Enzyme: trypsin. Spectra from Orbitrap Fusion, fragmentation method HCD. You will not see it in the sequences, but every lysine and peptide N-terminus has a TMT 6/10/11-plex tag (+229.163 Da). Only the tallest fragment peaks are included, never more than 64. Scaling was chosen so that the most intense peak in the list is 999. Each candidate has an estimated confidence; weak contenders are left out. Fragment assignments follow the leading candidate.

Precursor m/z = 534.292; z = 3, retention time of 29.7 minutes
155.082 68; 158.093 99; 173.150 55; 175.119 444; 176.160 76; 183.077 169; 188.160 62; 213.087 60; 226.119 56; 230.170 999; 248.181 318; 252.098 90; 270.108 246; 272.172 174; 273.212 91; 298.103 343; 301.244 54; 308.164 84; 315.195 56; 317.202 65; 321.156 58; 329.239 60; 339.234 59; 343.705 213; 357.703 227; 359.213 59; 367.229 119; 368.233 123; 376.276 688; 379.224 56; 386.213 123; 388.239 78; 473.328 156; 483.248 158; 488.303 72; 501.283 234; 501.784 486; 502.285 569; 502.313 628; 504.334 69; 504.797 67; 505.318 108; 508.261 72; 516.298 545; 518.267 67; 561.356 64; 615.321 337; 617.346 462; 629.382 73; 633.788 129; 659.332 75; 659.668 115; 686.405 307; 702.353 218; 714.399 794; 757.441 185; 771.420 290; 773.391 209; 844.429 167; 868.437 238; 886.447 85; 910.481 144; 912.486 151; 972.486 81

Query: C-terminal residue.
Arginine (R)

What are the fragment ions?
230.170 cleaved tag | 516.298 b3 | 175.119 y1 | 615.321 y5 | 686.405 b5 | 702.353 y6 | 773.391 y7 | 757.441 b6 | 844.429 y8 | 158.093 y1-NH3 | 273.212 a1 | 308.164 y5(2+) | 972.486 y10 | 388.239 b2 | 629.382 b4 | 488.303 a3 | 518.267 y4

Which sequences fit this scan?
* ASQIGAAASPQSQR (98%)

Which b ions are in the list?
b2, b3, b4, b5 and b6.

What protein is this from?
pyridoxal 5'-phosphate synthase (sgll, Q9VHZ5), residues 149 to 162.

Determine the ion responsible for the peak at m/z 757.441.
At m/z 757.441 the ion is b6, which denotes the first 6 residues (ASQIGA), charge 1+.